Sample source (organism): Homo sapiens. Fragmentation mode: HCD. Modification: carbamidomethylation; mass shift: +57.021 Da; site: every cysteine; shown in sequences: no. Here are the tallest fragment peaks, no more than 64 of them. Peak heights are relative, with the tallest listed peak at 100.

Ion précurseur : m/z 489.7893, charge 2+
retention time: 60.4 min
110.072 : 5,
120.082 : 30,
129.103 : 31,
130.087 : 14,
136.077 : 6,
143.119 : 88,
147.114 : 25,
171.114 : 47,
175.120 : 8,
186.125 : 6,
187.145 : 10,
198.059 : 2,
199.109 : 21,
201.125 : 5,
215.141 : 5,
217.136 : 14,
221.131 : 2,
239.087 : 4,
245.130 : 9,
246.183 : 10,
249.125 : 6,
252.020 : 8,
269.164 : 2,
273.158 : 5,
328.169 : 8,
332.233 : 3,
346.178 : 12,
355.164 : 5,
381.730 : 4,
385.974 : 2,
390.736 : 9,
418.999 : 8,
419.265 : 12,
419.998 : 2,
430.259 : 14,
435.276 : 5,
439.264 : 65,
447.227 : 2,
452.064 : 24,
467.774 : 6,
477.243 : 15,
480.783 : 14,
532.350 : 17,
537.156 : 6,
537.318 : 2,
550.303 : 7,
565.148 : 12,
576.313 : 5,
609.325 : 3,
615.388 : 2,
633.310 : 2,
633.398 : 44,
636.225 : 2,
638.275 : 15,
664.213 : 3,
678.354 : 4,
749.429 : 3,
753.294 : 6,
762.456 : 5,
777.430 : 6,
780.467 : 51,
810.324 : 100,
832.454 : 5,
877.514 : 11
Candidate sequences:
- TPFTLSGKK | 0.99
Mods: none
Calculated mass: 977.5546 Da
Error: +9.7 ppm
Protein's organism: Homo sapiens
Residues whose order the peaks leave open: G7-K8
Ion assignments:
120.08,imm(F)
129.10,y1-H2O
130.09,y1-NH3
147.11,y1
171.11,a2
186.13,GK internal
187.15,TL-CO internal
199.11,b2
201.13,LS internal
215.14,TL internal
217.14,PF-CO internal
221.13,FT-CO internal
245.13,PF internal
249.13,FT internal
273.16,SGK internal
328.17,b3-H2O
332.23,y3
346.18,b3
381.73,y7-H2O^2+
390.74,y7^2+
419.27,y4
430.26,y8-H2O^2+
439.26,y8^2+
447.23,b4
480.78,parent-H2O^2+
532.35,y5
615.39,y6-H2O
633.40,y6
762.46,y7-H2O
780.47,y7
832.45,b8
877.51,y8